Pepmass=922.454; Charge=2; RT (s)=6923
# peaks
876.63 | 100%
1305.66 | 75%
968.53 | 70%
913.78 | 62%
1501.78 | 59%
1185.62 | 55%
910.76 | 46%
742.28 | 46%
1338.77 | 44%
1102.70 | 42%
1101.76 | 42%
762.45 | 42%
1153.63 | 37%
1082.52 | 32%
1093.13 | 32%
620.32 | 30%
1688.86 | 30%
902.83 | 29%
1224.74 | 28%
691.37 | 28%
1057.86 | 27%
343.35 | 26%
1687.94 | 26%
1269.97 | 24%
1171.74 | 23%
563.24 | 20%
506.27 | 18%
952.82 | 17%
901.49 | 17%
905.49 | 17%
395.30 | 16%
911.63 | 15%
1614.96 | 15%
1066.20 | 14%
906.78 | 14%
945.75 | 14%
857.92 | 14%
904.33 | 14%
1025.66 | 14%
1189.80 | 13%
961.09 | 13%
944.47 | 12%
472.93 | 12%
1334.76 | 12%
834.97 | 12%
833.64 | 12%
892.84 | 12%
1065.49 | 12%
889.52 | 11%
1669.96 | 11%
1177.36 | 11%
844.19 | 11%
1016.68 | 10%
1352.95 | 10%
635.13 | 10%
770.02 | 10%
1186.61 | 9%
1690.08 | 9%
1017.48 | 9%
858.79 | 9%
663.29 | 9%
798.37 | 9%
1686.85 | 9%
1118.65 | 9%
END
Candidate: (tmt)-LYNAANPESYWMR - near certain
PTMs: a TMT 6/10/11-plex tag on the N-terminus
Molecular formula: C81[13C]4H123N20[15N]O23S
Intensity explained: 48%
Source protein: Uncharacterized protein (PAPYR_4755, A0ABQ8UPG9)
Organism: Paratrimastix pyriformis
Measured neutral mass: 1842.893 Da
Marked peaks: 742.28 [y5] | 968.53 [y7] | 1082.52 [y8] | 1153.63 [y9] | 1224.74 [y10] | 1338.77 [y11] | 1501.78 [y12] | 343.35 [b1] | 506.27 [b2] | 620.32 [b3] | 691.37 [b4] | 762.45 [b5] | 876.63 [b6] | 1102.70 [b8] | 1189.80 [b9] | 1352.95 [b10] | 1669.96 [b12] | 1065.49 [y8-NH3] | 1171.74 [b9-H2O] | 1334.76 [b10-H2O] | 913.78 [prec-H2O^2]

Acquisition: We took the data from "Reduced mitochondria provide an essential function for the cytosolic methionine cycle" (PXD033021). Sample: Paratrimastix pyriformis. Digestion enzyme: trypsin. Instrument: Orbitrap Fusion, CID. MS2 resolution: low (0.5 m/z tolerance).